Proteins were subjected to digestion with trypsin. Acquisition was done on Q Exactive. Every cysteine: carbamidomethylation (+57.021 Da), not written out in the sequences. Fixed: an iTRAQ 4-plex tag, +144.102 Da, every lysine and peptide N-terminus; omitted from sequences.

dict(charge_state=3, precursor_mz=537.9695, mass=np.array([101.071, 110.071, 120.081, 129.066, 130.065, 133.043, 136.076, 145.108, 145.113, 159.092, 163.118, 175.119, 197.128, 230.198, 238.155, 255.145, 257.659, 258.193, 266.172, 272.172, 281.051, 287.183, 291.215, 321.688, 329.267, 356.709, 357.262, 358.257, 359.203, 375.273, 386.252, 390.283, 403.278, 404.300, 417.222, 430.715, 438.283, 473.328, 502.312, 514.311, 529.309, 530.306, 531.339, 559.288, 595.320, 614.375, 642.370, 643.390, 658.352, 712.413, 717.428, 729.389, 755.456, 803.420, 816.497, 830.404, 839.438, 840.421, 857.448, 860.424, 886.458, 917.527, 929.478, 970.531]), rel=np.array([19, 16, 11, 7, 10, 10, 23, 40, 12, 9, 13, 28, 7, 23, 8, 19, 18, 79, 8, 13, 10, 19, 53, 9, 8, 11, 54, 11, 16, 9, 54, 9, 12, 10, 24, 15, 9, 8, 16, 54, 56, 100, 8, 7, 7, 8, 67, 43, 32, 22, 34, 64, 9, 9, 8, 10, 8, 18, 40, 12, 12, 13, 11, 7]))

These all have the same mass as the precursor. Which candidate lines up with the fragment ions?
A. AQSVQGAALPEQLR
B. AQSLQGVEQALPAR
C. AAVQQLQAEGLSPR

AAVQQLQAEGLSPR (C). Per candidate, the matched b and y ions number 7 for A, 2 for B and 13 for C.

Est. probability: 99%
Fragment annotation: 101.071 -> imm Q; 145.108 -> tag ion; 175.119 -> y1; 255.145 -> y2-NH3; 272.172 -> y2; 287.183 -> b2; 358.257 -> a3; 359.203 -> y3; 386.252 -> b3; 514.311 -> b4; 529.309 -> y5; 614.375 -> a5; 642.370 -> b5; 658.352 -> y6; 729.389 -> y7; 755.456 -> b6; 839.438 -> y8-H2O; 840.421 -> y8-NH3; 857.448 -> y8; 970.531 -> y9